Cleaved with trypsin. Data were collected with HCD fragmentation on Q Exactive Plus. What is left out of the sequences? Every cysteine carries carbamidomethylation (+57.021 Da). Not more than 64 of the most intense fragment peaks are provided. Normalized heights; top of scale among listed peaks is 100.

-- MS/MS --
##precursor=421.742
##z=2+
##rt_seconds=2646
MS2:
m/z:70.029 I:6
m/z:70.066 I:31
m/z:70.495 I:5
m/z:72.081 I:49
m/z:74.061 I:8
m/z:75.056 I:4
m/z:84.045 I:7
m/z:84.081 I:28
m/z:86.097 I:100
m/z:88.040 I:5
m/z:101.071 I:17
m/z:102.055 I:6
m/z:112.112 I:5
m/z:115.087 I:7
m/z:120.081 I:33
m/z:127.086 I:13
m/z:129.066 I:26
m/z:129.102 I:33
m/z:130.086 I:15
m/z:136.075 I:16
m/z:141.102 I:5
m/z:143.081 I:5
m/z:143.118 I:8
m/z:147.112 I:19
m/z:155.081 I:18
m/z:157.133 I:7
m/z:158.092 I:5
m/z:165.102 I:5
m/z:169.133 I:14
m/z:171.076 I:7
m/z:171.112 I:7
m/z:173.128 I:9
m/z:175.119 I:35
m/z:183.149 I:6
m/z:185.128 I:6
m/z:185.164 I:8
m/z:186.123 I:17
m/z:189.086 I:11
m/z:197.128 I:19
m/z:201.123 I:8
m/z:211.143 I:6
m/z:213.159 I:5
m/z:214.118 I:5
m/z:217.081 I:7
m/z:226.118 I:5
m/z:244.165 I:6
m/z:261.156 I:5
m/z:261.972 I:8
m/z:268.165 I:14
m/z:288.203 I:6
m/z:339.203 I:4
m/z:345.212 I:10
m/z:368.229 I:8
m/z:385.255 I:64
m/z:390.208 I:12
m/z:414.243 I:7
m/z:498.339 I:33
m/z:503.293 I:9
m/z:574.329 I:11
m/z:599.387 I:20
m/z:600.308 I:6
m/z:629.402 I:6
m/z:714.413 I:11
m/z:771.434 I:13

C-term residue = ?
R (arginine).

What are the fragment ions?
imm(P)	70.066
imm(T)	74.061
imm(L/I)	86.097
a2	101.071
b2	129.066
y1-NH3	158.092
y1	175.119
LP-CO internal	183.149
N[Deamidated]T-CO internal	189.086
LP internal	211.143
N[Deamidated]T internal	217.081
y2	288.203
y3-NH3	368.229
y3	385.255
y4	498.339
y5	599.387
y6	714.413
y7	771.434

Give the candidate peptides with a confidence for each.
AGN[Deamidated]TLPIR
Est. probability: 99%

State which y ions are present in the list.
y1, y2, y3, y4, y5, y6 and y7.

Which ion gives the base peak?
The ion at m/z 86.097 is imm(L/I), corresponding to the immonium ion of leucine or isoleucine.